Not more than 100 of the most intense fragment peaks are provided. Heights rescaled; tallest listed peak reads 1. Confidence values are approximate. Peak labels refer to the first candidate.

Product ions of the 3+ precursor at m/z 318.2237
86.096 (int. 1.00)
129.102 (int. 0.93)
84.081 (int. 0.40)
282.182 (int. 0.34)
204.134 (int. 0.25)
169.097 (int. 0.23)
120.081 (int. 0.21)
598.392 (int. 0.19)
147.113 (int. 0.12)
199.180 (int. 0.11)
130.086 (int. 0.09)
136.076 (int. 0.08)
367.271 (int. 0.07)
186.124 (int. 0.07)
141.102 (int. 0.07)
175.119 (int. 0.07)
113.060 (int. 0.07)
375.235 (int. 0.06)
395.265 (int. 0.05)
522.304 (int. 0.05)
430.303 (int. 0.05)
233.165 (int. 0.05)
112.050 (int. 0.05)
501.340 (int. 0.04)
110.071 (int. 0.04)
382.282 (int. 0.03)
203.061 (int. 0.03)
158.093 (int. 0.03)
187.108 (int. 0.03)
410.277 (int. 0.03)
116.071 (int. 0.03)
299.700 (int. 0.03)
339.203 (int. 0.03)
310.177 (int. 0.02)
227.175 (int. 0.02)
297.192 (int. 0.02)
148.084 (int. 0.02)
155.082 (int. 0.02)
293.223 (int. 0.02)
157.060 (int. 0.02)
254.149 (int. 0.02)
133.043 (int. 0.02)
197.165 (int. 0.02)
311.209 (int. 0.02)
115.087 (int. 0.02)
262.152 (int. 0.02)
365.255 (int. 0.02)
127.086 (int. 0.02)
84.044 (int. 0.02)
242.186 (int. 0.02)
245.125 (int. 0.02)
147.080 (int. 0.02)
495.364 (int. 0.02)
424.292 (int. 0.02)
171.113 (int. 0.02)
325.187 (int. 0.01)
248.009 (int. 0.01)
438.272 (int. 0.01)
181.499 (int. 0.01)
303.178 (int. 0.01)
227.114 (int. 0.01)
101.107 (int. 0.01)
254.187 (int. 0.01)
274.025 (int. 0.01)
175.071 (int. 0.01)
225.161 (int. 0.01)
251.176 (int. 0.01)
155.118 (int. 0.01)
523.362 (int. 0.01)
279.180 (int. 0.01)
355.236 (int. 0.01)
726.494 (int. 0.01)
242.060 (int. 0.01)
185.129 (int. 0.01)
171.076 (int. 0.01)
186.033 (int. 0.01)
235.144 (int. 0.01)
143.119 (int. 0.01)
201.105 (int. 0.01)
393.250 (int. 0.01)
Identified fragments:
y1: 147.113
y2: 204.134
y4: 430.303
y5: 501.340
y5++: 251.176
y6: 598.392
y6++: 299.700
y7: 726.494
b2: 227.175
b5: 523.362
y1-H2O: 129.102
y1-NH3: 130.086
y2-H2O: 186.124
y2-NH3: 187.108
y7-NH3++: 355.236
b8-NH3++: 395.265
a2: 199.180
a5: 495.364
internal PAL: 282.182
internal KPA: 297.192
internal IKPA: 410.277
K-NH3 immonium: 84.081
L/I immonium: 86.096
K immonium: 101.107
Leading candidate: IIKPALIGK
Estimated probability: 99%
Modifications: none
Monoisotopic mass: 951.6481 Da
Error: +1.2 ppm
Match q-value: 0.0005
Protein: Enolase 2 (ENO2, Q9BPL7)
Protein's organism: Toxoplasma gondii
Measured neutral mass: 951.649 Da

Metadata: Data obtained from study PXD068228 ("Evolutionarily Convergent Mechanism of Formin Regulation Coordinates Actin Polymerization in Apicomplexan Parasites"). The sample was sourced from Toxoplasma gondii ME49. The protein sample was treated with trypsin for digestion. Mass spectrometer used: Orbitrap Eclipse.